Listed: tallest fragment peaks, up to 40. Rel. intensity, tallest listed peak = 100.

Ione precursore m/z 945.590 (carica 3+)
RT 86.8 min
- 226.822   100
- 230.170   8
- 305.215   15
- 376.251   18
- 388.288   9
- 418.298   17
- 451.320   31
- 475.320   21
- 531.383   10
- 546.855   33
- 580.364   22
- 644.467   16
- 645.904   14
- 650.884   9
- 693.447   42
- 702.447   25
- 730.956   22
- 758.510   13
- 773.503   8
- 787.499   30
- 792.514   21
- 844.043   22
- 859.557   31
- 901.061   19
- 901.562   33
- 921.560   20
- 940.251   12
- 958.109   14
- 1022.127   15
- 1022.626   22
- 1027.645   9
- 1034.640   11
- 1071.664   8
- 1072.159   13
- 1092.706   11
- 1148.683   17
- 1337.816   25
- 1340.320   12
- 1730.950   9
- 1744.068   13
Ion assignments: [(451.320, "y1 +K(tmtpro)"), (580.364, "y2 +E"), (693.447, "y3 +L"), (792.514, "y4 +V"), (921.560, "y5 +E"), (1034.640, "y6 +L"), (1148.683, "y7 +N"), (376.251, "b1 +(tmtpro)-A"), (475.320, "b2 +V"), (1092.706, "b5 +QGK(tmtpro)"), (546.855, "b5++"), (645.904, "b7++ +PT"), (702.447, "b8++ +I"), (730.956, "b9++ +G"), (787.499, "b10++ +L"), (844.043, "b11++ +L"), (901.061, "b12++ +N"), (1022.127, "b14++ +LE"), (1071.664, "b15++ +V"), (305.215, "intact tag"), (901.562, "b12++ isotope"), (1022.626, "b14++ isotope"), (1072.159, "b15++ isotope")]
Candidates:
#1 (tmtpro)-AVQGK(tmtpro)PTIGLLNLEVLEK(tmtpro) | confident
PTMs: a TMTpro tag on the N-terminus, a TMTpro tag on K5 and a TMTpro tag on K18
Calculated monoisotopic mass: 2833.7463 Da
Explained intensity: 61%
Backbone bonds with an ion: 14 of 17
Protein match: histidine kinase (cheA, Q6MQA1)
Taxon: Bdellovibrio bacteriovorus
Measured neutral mass: 2833.748 Da
Order not fixed by the main ion series: Q3-K5, P6-T7

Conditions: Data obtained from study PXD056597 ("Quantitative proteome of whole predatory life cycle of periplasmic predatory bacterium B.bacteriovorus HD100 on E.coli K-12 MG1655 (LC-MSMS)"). This one is from Bdellovibrio bacteriovorus HD100. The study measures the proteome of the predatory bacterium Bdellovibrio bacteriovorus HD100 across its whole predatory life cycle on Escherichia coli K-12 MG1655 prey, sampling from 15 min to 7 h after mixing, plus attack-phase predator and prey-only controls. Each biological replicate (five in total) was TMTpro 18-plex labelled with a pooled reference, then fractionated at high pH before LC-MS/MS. Sample conditions: strain: HD100 and K-12 MG1655; material: cell pellet; genotype: wild type; medium: Ca/HEPES buffer. Peptides were produced with trypsin as the protease. Mass spectrometer used: Orbitrap Fusion Lumos.